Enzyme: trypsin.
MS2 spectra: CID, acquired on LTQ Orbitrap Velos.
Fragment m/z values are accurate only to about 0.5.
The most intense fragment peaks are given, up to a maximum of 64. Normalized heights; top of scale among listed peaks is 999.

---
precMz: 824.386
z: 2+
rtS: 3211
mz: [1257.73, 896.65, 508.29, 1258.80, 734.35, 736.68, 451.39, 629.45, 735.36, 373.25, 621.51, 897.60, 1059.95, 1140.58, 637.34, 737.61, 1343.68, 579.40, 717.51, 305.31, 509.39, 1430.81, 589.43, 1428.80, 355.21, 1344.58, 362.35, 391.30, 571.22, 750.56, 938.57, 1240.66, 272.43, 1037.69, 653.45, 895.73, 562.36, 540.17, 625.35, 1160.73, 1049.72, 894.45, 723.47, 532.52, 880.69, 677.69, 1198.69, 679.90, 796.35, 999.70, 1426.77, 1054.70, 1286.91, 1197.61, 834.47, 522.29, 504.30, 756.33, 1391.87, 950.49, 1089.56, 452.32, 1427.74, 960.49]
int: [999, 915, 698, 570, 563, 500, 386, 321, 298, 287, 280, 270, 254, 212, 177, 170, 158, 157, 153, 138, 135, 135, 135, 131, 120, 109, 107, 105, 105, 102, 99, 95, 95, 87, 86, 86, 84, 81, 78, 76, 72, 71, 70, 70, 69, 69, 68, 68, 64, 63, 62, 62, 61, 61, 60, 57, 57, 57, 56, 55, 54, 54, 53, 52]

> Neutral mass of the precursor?
Neutral mass: 1646.757 Da; formula: (m/z − 1.00728) × 2.

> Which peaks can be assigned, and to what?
{"1257.73": "y8", "896.65": "y5", "508.29": "y2", "1258.80": "y8 isotope", "734.35": "b6-H2O", "736.68": "y4", "451.39": "y1", "629.45": "y8++", "735.36": "b6-H2O isotope", "373.25": "b3-H2O", "621.51": "y3", "897.60": "y5 isotope", "1140.58": "b9", "737.61": "y4 isotope", "509.39": "y2 isotope", "589.43": "b5", "1428.80": "y10-NH3", "391.30": "b3", "571.22": "b5-H2O", "1240.66": "y8-NH3", "1160.73": "y7", "894.45": "b7-H2O", "723.47": "y10++", "679.90": "y9++", "1197.61": "b10", "452.32": "y1 isotope"}

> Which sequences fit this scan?
[Acetyl]-C[Carbamidomethyl]STPTYC[Carbamidomethyl]DLGK[iTRAQ8plex] (confidence 99%)